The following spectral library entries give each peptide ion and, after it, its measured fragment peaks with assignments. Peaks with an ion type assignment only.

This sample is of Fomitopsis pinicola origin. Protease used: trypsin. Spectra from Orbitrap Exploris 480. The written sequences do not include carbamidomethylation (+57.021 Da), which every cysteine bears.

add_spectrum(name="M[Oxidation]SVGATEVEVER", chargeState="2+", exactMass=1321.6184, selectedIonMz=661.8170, mass=[175.1196, 235.0761, 334.1444, 631.3413, 861.4327, 989.4933, 1088.5618], i=[21, 36, 34, 19, 34, 100, 28], assignment=["y1", "b2", "b3", "y5", "y7", "y9", "y10"])
Posterior probability: 99%

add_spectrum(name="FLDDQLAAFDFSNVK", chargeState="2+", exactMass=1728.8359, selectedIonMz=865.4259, mass=[120.0806, 129.1027, 147.1129, 231.0615, 233.1645, 244.0932, 261.1590, 359.1191, 360.2242, 376.1874, 447.2612, 472.2044, 491.2151, 594.3271, 619.2706, 709.3495, 856.4227, 927.4595, 998.4940, 1111.5785, 1469.6913, 1470.6952], i=[100, 10, 15, 13, 97, 23, 40, 29, 15, 20, 24, 19, 16, 33, 11, 25, 47, 58, 90, 33, 14, 17], assignment=["imm F", "y1-H2O", "y1", "DD internal", "a2", "DQ internal", "b2", "DDQ internal", "y3", "b3", "y4", "LDDQ internal", "b4", "y5", "b5", "y6", "y7", "y8", "y9", "y10", "y13", "y13 isotope"])
Posterior probability: 99%

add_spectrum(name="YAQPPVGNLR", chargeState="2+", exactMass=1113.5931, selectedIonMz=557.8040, mass=[136.0757, 169.1335, 175.1191, 197.1294, 200.1033, 207.1130, 235.1076, 294.1832, 328.1973, 363.1650, 376.7241, 459.2677, 578.3284, 638.3671, 655.3889, 735.4136, 752.4407, 863.4722, 880.4963], i=[31, 6, 6, 2, 3, 23, 18, 2, 16, 8, 38, 11, 1, 2, 40, 9, 100, 8, 4], assignment=["imm Y", "PV-CO internal", "y1", "PV internal", "AQ internal", "a2", "b2", "PPV internal", "y6^2+", "b3", "y7^2+", "y4", "PPVGNL internal", "y6-NH3", "y6", "y7-NH3", "y7", "y8-NH3", "y8"])
Posterior probability: 99%

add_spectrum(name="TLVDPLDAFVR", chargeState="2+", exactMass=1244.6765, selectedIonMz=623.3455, mass=[120.0805, 175.1183, 187.1438, 211.1456, 215.1387, 409.2328, 492.2965, 607.3263, 817.4572, 932.4758, 1031.5522], i=[18, 12, 100, 6, 58, 14, 15, 8, 86, 31, 22], assignment=["imm F", "y1", "a2", "PL internal", "b2", "y7^2+", "y4", "y5", "y7", "y8", "y9"])
Posterior probability: 99%